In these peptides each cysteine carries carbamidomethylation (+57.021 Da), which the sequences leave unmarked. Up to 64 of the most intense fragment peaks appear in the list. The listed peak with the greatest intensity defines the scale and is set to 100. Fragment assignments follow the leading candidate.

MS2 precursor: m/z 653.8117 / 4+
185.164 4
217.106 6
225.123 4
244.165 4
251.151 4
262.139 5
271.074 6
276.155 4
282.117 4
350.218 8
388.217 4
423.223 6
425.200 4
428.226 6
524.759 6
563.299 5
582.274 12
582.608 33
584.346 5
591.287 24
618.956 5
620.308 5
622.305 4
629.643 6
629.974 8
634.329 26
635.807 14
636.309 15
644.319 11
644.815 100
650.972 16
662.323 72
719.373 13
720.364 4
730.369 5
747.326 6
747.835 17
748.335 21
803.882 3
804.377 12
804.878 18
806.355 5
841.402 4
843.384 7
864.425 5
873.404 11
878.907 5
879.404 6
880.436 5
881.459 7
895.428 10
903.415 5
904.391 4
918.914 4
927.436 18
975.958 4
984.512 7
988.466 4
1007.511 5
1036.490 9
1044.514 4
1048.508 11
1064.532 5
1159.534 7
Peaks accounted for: 244.165 -> y2 +PK; 388.217 -> y4 +SG; 584.346 -> y6 +PV; 1048.508 -> y10; 524.759 -> y10(2+); 843.384 -> y16(2+); 878.907 -> y17(2+) +A; 927.436 -> y18(2+) +P; 975.958 -> y19(2+) +P; 650.972 -> y19(3+); 428.226 -> b4; 591.287 -> b5 +Y; 662.323 -> b6 +A; 730.369 -> y7-NH3; 984.512 -> y10-CH4SO; 895.428 -> y18-CH4SO(2+); 918.914 -> y18-NH3(2+); 644.319 -> b6-H2O; 634.329 -> a6; 879.404 -> y17(2+) M+1
Match: REAAYAPPASGNQNHPGM(+15.99)YPVSGPK
Confidence: good, 90%
Mods: oxidation on M18; Error: -2.3 ppm; Bonds covered: 10 of 24; Source protein: Lipoma-preferred partner homolog (Lpp, Q8BFW7); Location: 329-353; Taxon: Mus musculus; Precursor neutral mass: 2611.218 Da

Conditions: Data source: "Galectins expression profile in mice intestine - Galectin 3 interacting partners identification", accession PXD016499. The biological source of the sample is Mus musculus. The sample: strain: C57BL/6; material: jejunum enterocytes. Cleavage enzyme: trypsin. Fragmentation mode: HCD.